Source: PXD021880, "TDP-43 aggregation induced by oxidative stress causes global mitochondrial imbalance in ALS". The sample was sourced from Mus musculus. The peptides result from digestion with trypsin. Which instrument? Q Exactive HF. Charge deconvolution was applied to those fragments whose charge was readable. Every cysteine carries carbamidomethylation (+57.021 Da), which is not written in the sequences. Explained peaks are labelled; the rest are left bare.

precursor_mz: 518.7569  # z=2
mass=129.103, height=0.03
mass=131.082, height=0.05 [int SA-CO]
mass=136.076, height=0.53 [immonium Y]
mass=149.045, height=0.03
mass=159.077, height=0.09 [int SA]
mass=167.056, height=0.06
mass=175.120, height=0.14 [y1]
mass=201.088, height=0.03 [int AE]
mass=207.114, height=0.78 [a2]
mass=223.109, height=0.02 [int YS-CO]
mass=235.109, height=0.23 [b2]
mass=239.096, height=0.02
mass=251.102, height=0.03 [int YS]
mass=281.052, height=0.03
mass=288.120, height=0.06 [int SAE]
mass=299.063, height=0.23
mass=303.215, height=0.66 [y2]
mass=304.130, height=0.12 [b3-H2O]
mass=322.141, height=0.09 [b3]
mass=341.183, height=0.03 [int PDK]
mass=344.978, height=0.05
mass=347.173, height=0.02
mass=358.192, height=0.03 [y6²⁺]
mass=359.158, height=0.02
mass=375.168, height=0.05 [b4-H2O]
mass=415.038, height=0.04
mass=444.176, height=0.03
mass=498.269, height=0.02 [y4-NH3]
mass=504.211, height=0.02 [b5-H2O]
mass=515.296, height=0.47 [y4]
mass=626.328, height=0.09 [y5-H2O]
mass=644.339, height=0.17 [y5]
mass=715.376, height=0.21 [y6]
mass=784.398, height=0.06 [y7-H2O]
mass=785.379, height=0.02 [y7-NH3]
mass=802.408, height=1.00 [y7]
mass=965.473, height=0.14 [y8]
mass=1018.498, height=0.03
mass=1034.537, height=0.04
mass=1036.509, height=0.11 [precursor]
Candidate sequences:
#1 AYSAEPDKR, near certain
Modifications: none
Calculated monoisotopic mass: 1035.4985 Da
Matched intensity: 89%
Bond coverage: 7 of 8
Protein: Putative gag-pol protein (gag-pol, A0A346I7J8)
Residues: 314-322
Species: Mus musculus
Residues the ladder does not order: P6-D7